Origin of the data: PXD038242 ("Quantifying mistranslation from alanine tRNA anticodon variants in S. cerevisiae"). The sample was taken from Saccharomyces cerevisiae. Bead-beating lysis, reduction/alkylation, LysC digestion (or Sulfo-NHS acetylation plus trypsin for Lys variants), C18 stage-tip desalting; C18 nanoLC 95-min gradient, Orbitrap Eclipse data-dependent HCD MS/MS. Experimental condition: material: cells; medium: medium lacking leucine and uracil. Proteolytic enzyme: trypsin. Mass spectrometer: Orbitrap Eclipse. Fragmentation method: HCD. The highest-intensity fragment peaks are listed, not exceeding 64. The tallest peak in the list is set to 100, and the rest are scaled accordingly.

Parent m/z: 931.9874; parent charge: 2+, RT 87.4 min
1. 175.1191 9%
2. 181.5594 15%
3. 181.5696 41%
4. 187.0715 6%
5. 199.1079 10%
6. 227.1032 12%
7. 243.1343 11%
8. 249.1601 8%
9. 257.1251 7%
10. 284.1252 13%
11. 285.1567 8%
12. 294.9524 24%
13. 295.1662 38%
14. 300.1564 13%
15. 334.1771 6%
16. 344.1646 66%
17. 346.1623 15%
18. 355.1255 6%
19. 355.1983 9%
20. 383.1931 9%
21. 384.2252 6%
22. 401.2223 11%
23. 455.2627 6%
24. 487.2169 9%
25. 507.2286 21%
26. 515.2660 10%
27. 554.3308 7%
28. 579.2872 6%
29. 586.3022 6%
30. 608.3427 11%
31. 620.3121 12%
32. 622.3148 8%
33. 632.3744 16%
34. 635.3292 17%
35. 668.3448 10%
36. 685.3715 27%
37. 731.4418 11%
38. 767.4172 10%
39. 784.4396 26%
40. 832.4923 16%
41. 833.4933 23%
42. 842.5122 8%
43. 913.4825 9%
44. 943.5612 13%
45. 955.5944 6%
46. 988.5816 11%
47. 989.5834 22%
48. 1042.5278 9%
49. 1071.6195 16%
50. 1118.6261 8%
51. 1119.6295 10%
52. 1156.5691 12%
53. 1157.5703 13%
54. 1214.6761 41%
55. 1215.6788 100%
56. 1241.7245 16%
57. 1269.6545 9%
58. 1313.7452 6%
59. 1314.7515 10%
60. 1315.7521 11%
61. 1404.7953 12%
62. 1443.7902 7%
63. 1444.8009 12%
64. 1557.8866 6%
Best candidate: VMK[+42.0106]NK[+42.0106]VEENLEGLYL
Chance of being right: 0.85
Could also be: another sequence or form - 0.15
Elemental formula: C83H135N19O27S | Precursor error: +5.7 ppm | Intensity explained: 21% | Bond coverage: 9 of 14 | Residues whose order the peaks leave open: V1-K3, E11-L13, Y14-L15
Marked peaks: 295.1662: y2, 401.2223: b3, 515.2660: b4, 635.3292: b10^2, 668.3448: b5-17, 685.3715: b5, 767.4172: b6-17, 784.4396: b6, 913.4825: b7, 1042.5278: b8, 1156.5691: b9, 1157.5703: b9 13C, 1269.6545: b10